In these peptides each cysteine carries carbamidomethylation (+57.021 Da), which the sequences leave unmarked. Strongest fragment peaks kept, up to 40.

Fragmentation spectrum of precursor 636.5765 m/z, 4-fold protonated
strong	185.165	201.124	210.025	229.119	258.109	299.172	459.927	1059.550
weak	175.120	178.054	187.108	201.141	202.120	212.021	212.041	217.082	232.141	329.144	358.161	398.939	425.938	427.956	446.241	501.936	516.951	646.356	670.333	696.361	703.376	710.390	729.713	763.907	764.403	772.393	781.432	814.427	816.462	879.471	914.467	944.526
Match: DIEVMEAKTPEDIYKAHLLDGR (good, 90%)
PTMs: none
Chemical formula: C111H179N29O37S
Calculated monoisotopic mass: 2542.2737 Da
Cleavages seen: 9 of 21
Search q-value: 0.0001
Precursor neutral mass: 2542.277 Da
What each peak is: 175.12 y1 | 201.12 a2 | 229.12 b2 | 232.14 y2 | 358.16 b3 | 696.36 y18(3+) | 710.39 y6 | 763.91 y13(2+) | 764.40 y7-NH3 | 772.39 y20(3+) | 781.43 y7 | 814.43 y14(2+)

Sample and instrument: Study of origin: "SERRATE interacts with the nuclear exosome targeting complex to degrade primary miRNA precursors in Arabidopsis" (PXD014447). Organism(s): Arabidopsis thaliana. Flowers ground in liquid nitrogen, lysed, anti-GFP or anti-FLAG magnetic microbead IP (μMACS), elution, trypsin digestion; nanoLC-MS/MS on EASY-nanoLC-1000 with Q Exactive Plus; Mascot/Proline, spectral counting. enzyme=trypsin.